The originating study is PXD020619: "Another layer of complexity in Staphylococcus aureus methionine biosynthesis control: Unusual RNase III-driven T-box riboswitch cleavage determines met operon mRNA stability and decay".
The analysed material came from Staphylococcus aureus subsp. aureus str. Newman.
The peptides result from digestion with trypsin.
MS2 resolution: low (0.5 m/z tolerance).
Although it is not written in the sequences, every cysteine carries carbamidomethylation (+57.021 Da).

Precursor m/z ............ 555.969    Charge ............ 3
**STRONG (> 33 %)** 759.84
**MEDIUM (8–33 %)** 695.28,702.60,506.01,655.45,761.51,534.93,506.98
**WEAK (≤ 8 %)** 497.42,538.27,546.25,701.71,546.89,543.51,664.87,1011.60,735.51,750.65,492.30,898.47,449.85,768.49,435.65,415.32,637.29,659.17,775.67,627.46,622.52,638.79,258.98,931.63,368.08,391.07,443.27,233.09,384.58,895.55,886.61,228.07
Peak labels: 449.85 b7++; 497.42 b8-H2O++; 637.29 y5-H2O+; 655.45 y5+; 695.28 b11++; 735.51 b6+; 759.84 b12++; 768.49 y6+; 898.47 b7+; 931.63 y7+; 1011.60 b8+
Proposed sequence: VK[Label:13C(6)15N(2)]EIEQYIK[Label:13C(6)15N(2)]ELEE
Posterior probability: 99%
Modified residues: a heavy SILAC label on K2 and a heavy SILAC label on K9 | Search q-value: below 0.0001 | Protein match: Uncharacterized protein (NWMN_0229, A0A0H3K5X4) | Location: 151-163 | Taxon: Staphylococcus aureus | Observed mass: 1664.885 Da | Residues whose order the peaks leave open: V1-Q6, K9-L11